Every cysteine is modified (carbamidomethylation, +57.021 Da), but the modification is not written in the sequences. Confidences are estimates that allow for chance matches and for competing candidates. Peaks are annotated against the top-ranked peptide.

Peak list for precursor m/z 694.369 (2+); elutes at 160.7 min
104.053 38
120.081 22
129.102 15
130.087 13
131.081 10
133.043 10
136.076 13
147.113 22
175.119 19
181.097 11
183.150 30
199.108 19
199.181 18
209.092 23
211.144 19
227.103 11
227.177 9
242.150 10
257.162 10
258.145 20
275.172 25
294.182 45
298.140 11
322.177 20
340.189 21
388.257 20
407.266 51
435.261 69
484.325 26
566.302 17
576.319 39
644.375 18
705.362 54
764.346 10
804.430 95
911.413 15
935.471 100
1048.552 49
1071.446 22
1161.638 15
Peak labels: [(147.113, "y1 +K"), (275.172, "y2 +Q"), (388.257, "y3 +L"), (576.319, "y5 +GM"), (705.362, "y6 +E"), (804.430, "y7 +V"), (935.471, "y8 +M"), (1048.552, "y9 +L"), (1161.638, "y10 +I"), (227.103, "b2 +EP"), (340.189, "b3 +I"), (129.102, "y1-H2O"), (130.087, "y1-NH3"), (257.162, "y2-H2O"), (258.145, "y2-NH3"), (209.092, "b2-H2O"), (322.177, "b3-H2O"), (435.261, "b4-H2O"), (566.302, "b5-H2O"), (199.108, "a2"), (183.150, "PI-CO internal"), (199.181, "IL-CO internal"), (211.144, "PI internal"), (227.177, "IL internal"), (242.150, "LQ internal"), (104.053, "immonium M")]
Proposed peptide: EPILMVEGMLQK (probable); or EPLLMVEGMLQK (unlikely)
Mods: none
Chemical formula: C61H106N14O18S2
Calculated monoisotopic mass: 1386.7251 Da
Matched intensity: 74%
Order not shown by the fragments: E1-P2, G8-M9

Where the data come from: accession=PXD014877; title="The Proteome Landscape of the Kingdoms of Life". Experimental condition: organism: Gallus gallus; fraction: high-pH fraction 7. Proteins were subjected to digestion with trypsin. The instrument in this experiment was Q Exactive; ions were fragmented by HCD.